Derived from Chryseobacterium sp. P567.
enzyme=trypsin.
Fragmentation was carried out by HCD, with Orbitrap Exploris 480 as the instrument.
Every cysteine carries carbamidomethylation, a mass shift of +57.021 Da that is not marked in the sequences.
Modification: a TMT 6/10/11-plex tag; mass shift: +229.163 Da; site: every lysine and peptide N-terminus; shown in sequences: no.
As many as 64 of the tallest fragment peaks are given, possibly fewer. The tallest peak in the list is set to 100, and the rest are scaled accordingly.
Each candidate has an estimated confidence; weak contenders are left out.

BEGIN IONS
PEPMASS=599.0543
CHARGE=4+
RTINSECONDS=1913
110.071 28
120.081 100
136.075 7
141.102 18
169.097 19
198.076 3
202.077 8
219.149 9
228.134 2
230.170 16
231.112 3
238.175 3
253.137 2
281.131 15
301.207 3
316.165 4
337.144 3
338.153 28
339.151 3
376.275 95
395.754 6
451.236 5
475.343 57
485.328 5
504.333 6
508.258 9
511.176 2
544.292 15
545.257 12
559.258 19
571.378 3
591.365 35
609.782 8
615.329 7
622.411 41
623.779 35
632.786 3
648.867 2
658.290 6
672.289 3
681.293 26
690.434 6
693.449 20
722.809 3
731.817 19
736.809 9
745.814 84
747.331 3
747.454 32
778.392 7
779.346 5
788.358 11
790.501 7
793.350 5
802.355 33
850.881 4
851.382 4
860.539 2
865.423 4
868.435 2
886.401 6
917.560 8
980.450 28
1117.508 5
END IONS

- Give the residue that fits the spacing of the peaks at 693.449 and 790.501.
  The spacing comes out at 97.052. That corresponds to proline (P), residue mass 97.053.

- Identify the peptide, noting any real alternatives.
  AEDAYSDHENEIPAFVK (prob. 99%)

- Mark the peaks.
  376.275: y1; 475.343: y2; 238.175: y2++; 622.411: y3; 693.449: y4; 790.501: y5; 395.754: y5++; 301.207: b1; 681.293: b10++; 745.814: b11++; 802.355: b12++; 850.881: b13++; 886.401: b14++; 672.289: b10-H2O++; 736.809: b11-H2O++; 793.350: b12-H2O++; 141.102: int(PA-CO); 169.097: int(PA); 316.165: int(PAF); 110.071: immonium H; 120.081: immonium F; 136.075: immonium Y; 230.170: whole tag; 851.382: b13++ isotope